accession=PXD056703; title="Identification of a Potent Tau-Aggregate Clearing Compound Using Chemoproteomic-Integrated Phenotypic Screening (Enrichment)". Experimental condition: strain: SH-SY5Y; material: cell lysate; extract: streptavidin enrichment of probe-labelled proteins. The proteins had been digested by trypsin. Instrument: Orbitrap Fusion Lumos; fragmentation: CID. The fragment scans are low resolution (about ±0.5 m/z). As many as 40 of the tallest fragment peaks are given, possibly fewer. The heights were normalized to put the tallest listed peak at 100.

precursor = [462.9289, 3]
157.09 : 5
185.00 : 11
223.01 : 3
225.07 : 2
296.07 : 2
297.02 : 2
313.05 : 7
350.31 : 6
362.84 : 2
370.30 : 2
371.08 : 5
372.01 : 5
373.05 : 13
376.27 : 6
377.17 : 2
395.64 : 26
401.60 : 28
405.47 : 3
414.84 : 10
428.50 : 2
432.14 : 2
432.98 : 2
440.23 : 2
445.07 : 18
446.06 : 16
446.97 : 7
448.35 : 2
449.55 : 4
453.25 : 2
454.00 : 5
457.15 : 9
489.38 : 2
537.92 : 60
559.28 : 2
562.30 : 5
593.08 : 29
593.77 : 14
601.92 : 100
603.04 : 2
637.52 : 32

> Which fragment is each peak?
376.27 is y1 +K[+229.1629]; 562.30 is y2 +W; 350.31 is y3(2+) +H; 414.84 is y4(2+) +E; 537.92 is y6(2+) +FV; 601.92 is y7(2+) +Q; 401.60 is y7(3+); 637.52 is y8(2+) +A; 185.00 is b2 +LA; 313.05 is b3 +Q; 559.28 is b5 +FV; 296.07 is b3-17; 457.15 is precursor-18(3+); 377.17 is y1 M+1

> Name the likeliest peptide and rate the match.
LAQFVEHWK[+229.1629] [very high, 99%]

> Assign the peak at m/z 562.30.
At m/z 562.30 the ion is y2, which denotes the last 2 residues (WK), charge 1+.

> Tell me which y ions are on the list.
y1, y2, y3, y4, y6, y7 and y8.